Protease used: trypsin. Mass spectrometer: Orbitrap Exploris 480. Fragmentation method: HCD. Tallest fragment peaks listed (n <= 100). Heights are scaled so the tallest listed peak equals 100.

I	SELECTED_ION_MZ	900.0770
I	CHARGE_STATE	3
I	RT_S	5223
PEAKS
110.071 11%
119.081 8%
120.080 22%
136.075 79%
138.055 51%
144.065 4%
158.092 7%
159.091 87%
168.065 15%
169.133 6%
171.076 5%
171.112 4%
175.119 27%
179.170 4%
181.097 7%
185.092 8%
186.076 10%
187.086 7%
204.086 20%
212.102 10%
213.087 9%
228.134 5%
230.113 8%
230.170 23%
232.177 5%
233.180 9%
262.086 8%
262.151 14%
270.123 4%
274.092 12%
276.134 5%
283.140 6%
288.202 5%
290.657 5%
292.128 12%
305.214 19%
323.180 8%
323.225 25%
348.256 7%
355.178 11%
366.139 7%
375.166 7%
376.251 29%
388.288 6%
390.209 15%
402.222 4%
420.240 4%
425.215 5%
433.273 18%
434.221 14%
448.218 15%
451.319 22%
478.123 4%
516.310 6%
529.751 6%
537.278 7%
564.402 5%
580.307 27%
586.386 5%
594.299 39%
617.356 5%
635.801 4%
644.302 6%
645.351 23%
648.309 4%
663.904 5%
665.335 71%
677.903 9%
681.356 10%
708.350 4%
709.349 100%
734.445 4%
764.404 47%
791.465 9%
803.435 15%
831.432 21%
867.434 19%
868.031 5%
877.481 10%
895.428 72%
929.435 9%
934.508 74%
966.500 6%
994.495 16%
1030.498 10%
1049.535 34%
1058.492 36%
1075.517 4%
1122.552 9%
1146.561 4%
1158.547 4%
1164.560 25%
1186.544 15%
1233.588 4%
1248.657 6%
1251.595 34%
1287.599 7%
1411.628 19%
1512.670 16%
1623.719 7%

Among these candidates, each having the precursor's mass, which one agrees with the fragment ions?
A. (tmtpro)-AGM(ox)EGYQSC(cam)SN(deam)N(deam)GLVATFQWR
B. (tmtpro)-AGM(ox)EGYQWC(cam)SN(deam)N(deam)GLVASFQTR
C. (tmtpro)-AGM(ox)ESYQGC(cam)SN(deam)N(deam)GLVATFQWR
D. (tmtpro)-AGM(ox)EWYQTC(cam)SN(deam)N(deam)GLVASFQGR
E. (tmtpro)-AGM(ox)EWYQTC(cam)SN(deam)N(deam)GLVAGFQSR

Choose E, (tmtpro)-AGM(ox)EWYQTC(cam)SN(deam)N(deam)GLVAGFQSR. Looking at matched b and y ions, we get 6 for A, 8 for B, 5 for C, 19 for D and 22 for E.

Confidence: 0.99
Identified fragments: 120.08 is imm F; 136.08 is imm Y; 158.09 is y1-17; 159.09 is imm W; 171.11 is internal GL; 175.12 is y1; 212.10 is internal QT-18; 228.13 is internal VAG; 230.11 is internal QT; 262.09 is internal TC(cam); 262.15 is y2; 276.13 is internal FQ; 292.13 is internal YQ; 305.21 is tag ion; 348.26 is a1; 376.25 is b1; 390.21 is y3; 433.27 is b2; 478.12 is internal C(cam)SN(deam)N(deam); 516.31 is b3-64; 537.28 is y4; 580.31 is b3; 594.30 is y5; 645.35 is b4-64; 648.31 is y6-17; 665.34 is y6; 681.36 is a4; 709.35 is b4; 764.40 is y7; 831.43 is b5-64; 867.43 is a5; 877.48 is y8; 895.43 is b5; 934.51 is y9; 994.50 is b6-64; 1030.50 is a6; 1049.54 is y10; 1058.49 is b6; 1122.55 is b7-64; 1146.56 is y11-18; 1164.56 is y11; 1186.54 is b7; 1233.59 is y12-18; 1251.60 is y12; 1287.60 is b8; 1411.63 is y13; 1512.67 is y14